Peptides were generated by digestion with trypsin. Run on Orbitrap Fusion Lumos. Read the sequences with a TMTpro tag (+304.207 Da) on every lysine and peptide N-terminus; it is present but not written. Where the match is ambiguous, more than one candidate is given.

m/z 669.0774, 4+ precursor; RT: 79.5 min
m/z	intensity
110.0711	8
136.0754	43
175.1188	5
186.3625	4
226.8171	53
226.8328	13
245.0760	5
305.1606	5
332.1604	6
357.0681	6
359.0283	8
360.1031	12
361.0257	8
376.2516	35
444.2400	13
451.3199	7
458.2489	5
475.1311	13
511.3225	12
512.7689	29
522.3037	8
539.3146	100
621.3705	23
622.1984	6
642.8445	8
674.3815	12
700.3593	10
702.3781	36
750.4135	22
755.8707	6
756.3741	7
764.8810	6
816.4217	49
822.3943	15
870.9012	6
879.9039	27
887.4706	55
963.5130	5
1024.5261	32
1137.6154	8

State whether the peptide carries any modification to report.
No modifications to list.

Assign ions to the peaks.
y1 +R = 175.1188, y4 +SLF = 522.3037, y5 +V = 621.3705, y6 +E = 750.4135, y7 +H = 887.4706, y7++ = 444.2400, y8 +H = 1024.5261, y8++ = 512.7689, y9 +I = 1137.6154, y10++ +F = 642.8445, y11++ +D = 700.3593, y12++ +E = 764.8810, y13++ +D = 822.3943, y14++ +D = 879.9039, b1 +A = 376.2516, b2 +Y = 539.3146, b3 +Y = 702.3781, b4 +N = 816.4217, y2-NH3 = 305.1606, y12-H2O++ = 755.8707, y12-NH3++ = 756.3741, y14-H2O++ = 870.9012, a2 = 511.3225, a3 = 674.3815, int(DE) = 245.0760, int(DDE) = 360.1031, int(DDED) = 475.1311, imm. H = 110.0711, imm. Y = 136.0754

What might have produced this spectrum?
AYYNVDDEDFIHHEVSLFR (very strong, 99%)

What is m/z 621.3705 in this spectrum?
The signal at m/z 621.3705 corresponds to y5, namely the last 5 residues (VSLFR), charge 1+.

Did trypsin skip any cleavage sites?
None present.

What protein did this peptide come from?
YchJ-like middle NTF2-like domain-containing protein (Bd1316, Q6MNE2), residues 94 to 112.

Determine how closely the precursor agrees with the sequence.
The mass error is -1.0 ppm, as the calculated m/z is 669.0781.